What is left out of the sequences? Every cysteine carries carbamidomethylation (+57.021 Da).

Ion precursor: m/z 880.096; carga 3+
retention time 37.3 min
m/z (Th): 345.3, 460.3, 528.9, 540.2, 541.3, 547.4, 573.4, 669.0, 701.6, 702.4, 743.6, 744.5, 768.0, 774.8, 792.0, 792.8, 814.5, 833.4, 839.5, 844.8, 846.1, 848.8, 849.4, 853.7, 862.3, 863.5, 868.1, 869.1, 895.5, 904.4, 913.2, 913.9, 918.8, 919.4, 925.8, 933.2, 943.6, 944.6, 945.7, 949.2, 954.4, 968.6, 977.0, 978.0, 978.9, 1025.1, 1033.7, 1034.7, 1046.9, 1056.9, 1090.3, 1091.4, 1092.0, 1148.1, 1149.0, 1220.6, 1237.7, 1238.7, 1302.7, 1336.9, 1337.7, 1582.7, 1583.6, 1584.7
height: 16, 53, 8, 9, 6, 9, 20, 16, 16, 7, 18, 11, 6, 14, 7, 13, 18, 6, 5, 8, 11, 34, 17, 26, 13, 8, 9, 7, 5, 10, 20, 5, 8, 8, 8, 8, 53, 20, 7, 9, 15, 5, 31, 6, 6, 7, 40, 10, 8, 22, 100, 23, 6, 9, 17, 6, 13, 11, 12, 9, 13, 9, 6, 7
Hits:
#1 DAGVGFNAATGEFVN[+0.9840]MIEAGIIDPTK | fairly high, 95%
Chemical formula: C116H180N28O40S
Theoretical neutral mass: 2637.2632 Da
Explained intensity: 64%
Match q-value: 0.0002
Peak assignments:
345.3  y3
460.3  y4
573.4  y5
743.6  y7
814.5  y8
943.6  y9
528.9  y10(2+)
1302.7  y12
701.6  y13(2+)
774.8  y14(2+)
868.1  y16(2+)
918.8  y17(2+)
954.4  y18(2+)
1046.9  y20(2+)
1149.0  y22(2+)
547.4  b6
669.0  b14(2+)
1582.7  b16
792.0  b16(2+)
848.8  b17(2+)
913.2  b18(2+)
977.0  b20(2+)
1033.7  b21(2+)
1090.3  b22(2+)
1220.6  b13-NH3
904.4  b10 or b18-H2O(2+)
1237.7  b13 or b25-H2O(2+)
944.6  y9 iso1
1583.6  b16 iso1

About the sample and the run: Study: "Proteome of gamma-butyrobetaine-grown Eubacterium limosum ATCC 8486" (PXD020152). The analysed material came from Eubacterium limosum. Sample conditions: strain: ATCC 8486; genome: CP019962.1; material: cells; treatment: gamma-butyrobetaine as growth substrate; dose: 50 mM; medium: defined anaerobic low salt medium. Digestion enzyme: trypsin. Spectra were acquired on Orbitrap Fusion. Fragment tolerance: 0.5 m/z.